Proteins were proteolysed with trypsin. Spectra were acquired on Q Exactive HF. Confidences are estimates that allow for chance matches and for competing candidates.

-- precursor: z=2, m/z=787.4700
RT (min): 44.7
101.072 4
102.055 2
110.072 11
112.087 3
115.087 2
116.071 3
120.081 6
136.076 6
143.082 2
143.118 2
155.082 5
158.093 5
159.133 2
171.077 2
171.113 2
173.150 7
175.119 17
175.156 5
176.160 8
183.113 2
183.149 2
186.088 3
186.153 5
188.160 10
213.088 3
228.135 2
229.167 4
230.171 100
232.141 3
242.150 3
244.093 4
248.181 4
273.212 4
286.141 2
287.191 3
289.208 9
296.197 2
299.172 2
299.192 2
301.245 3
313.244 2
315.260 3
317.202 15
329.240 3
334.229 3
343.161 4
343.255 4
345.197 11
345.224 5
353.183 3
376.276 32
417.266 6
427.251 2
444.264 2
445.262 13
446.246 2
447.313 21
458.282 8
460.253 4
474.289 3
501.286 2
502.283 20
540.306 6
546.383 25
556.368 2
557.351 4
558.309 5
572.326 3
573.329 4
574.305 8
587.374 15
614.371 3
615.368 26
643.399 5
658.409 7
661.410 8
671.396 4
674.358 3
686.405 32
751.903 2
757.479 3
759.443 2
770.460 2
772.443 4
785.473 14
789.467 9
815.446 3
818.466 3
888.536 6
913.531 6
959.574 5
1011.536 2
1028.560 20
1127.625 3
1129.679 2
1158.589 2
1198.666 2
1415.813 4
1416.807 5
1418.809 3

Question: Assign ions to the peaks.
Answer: 376.276 -> y1+ +K(+229.16), 447.313 -> y2+ +A, 546.383 -> y3+ +V, 661.410 -> y4+ +D, 789.467 -> y5+ +Q, 888.536 -> y6+ +V, 959.574 -> y7+ +A, 1129.679 -> y9+ +GL, 317.202 -> b1+ +(+229.16)-S, 445.262 -> b2+ +Q, 502.283 -> b3+ +G, 615.368 -> b4+ +L, 686.405 -> b5+ +A, 785.473 -> b6+ +V, 913.531 -> b7+ +Q, 1028.560 -> b8+ +D, 1127.625 -> b9+ +V, 1198.666 -> b10+ +A, 643.399 -> y4-H2O+, 772.443 -> y5-NH3+, 427.251 -> b2-H2O+, 1011.536 -> b8-NH3+, 289.208 -> a1+, 417.266 -> a2+, 474.289 -> a3+, 587.374 -> a4+, 658.409 -> a5+, 757.479 -> a6+, 143.118 -> internal GL-CO, 158.093 -> internal QG-CO, 171.113 -> internal GL, 186.088 -> internal QG, 228.135 -> internal VQ, 242.150 -> internal GLA, 244.093 -> internal QD, 286.141 -> internal DVA, 299.172 -> internal QGL, 343.161 -> internal VQD, 101.072 -> Imm-Q, 230.171 -> cleaved tag

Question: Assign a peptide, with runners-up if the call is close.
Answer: (+229.16)-SQGLAVQDVAK(+229.16) (very high, 99%)

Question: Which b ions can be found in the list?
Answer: b1, b2, b3, b4, b5, b6, b7, b8, b9 and b10.

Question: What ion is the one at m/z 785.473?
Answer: The m/z 785.473 peak is b6+, meaning the first 6 residues (SQGLAV), charge 1+.

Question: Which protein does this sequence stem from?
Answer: Uncharacterized aarF domain-containing protein kinase 5 (Adck5, Q80V03), residues 331 to 341.

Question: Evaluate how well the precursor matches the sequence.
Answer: The m/z should be 787.4693 in theory, so the error is +0.9 ppm.